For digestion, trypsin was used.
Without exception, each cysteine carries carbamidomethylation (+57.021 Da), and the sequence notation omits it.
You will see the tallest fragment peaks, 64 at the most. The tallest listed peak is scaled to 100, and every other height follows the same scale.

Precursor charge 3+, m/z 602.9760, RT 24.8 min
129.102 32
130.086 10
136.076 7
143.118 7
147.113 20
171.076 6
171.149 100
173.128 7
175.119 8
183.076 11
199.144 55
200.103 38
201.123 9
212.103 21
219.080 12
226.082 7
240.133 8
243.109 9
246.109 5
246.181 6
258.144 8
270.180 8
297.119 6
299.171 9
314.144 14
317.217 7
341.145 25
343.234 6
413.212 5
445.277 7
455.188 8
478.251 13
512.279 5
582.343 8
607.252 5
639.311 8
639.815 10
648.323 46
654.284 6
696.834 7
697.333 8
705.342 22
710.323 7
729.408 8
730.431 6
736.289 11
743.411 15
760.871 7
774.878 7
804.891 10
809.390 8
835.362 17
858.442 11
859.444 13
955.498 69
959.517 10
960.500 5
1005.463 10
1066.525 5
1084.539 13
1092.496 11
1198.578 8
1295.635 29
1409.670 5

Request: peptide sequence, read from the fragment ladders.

The precursor at m/z 602.9760 with charge 3+ has a neutral mass of 1805.906 Da.

The y-ion series, read from the C-terminus, with a start of 19.018 (water plus a proton):
y1 147.113: +128.095 = K
y2 246.181: +99.068 = V
y3 317.217: +71.036 = A
y4 445.277: +128.060 = Q
y6 729.408: +284.131 = tentatively F + H, order unknown
y7 858.442: +129.034 = E
y8 955.498: +97.056 = P
y9 1084.539: +129.041 = E
y10 1198.578: +114.039 = N
y11 1295.635: +97.057 = P
y12 1409.670: +114.035 = N
Difference between MH+ and the last y ion: 397.24 = a gap, not read here

The b-ion series, read from the N-terminus, with a start of 1.007 (one proton):
b2 199.144: +198.137 = perhaps V + V
b3 270.180: +71.036 = A
b5 512.279: +242.099 = tentatively N + Q, order unknown

Joining the ladders at b 270.180 and y 1409.670: 128.07 = Q

These singly charged ions give only part of the sequence: <gap 198.137>AQNPNEPE<gap 284.131>QAVK.

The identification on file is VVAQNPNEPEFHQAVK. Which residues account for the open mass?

VV weighs 198.137, for the gap of 198.137.
FH weighs 284.127, for the gap of 284.131.
The whole peptide comes to 1805.906 Da, against 1805.906 measured.

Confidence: confident
Peak assignments:
129.102 → y1-H2O
130.086 → y1-NH3
147.113 → y1
171.149 → a2
199.144 → b2
200.103 → internal AQ
212.103 → internal NP
243.109 → internal QN
246.181 → y2
270.180 → b3
299.171 → internal VAQ
314.144 → internal AQN
317.217 → y3
341.145 → internal PNE
413.212 → internal VAQN
445.277 → y4
455.188 → internal NPNE
478.251 → y8 2+
512.279 → b5
639.311 → y11-H2O 2+
639.815 → y11-NH3 2+
648.323 → y11 2+
696.834 → y12-NH3 2+
697.333 → y12-NH3 2+ isotope
705.342 → y12 2+
710.323 → internal PEFHQA
729.408 → y6
804.891 → y14 2+
858.442 → y7
955.498 → y8
1066.525 → y9-H2O
1084.539 → y9
1198.578 → y10
1295.635 → y11
1409.670 → y12